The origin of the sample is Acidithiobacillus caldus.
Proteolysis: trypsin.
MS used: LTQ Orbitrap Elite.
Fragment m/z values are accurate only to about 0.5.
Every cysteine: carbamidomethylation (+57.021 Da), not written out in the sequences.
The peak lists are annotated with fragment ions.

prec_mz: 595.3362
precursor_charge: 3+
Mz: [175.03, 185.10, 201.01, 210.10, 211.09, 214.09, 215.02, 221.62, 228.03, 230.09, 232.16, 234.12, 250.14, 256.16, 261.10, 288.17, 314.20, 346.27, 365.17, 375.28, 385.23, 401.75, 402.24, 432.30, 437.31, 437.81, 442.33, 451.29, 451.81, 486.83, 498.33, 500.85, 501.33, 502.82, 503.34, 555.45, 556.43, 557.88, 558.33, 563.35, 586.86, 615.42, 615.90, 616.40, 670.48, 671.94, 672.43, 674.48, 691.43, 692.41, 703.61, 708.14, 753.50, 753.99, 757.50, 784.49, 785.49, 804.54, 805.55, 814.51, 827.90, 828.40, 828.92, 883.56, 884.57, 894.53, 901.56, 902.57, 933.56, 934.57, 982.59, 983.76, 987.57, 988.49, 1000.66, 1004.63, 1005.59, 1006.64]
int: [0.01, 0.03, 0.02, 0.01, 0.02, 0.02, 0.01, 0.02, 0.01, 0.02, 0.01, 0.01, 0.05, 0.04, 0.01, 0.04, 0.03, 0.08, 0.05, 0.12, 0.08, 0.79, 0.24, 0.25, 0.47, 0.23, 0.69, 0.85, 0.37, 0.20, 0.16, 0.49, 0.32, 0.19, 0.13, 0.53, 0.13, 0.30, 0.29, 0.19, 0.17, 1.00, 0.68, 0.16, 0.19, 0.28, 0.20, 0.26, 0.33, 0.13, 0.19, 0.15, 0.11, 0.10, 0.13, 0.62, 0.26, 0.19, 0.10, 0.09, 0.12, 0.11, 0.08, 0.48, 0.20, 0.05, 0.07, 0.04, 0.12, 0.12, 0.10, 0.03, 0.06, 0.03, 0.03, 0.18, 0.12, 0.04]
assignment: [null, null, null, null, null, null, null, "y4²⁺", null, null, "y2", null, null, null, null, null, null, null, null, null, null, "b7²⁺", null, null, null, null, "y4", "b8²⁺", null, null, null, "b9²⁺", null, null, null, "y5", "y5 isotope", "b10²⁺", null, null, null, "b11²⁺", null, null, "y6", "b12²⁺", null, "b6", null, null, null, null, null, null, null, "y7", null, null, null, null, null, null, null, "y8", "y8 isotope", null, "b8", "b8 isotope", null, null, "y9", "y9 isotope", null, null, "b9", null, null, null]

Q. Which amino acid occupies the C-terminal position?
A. R, arginine.

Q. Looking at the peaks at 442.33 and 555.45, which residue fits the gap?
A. For a gap of 113.12, the match is leucine or isoleucine (L/I), with residue mass 113.08.

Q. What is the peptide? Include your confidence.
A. [Gln->pyro-Glu]-QGIVRHQVVNDLPLGR (prob. 0.99)

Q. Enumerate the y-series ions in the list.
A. y2, y4, y5, y6, y7, y8 and y9.

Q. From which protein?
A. Thioredoxin peroxidase (BAE27_10645, A0A1E7YS80), residues 134 to 149.

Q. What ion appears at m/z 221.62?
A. The signal at m/z 221.62 is annotated y4²⁺: the last 4 residues (PLGR), charge 2+.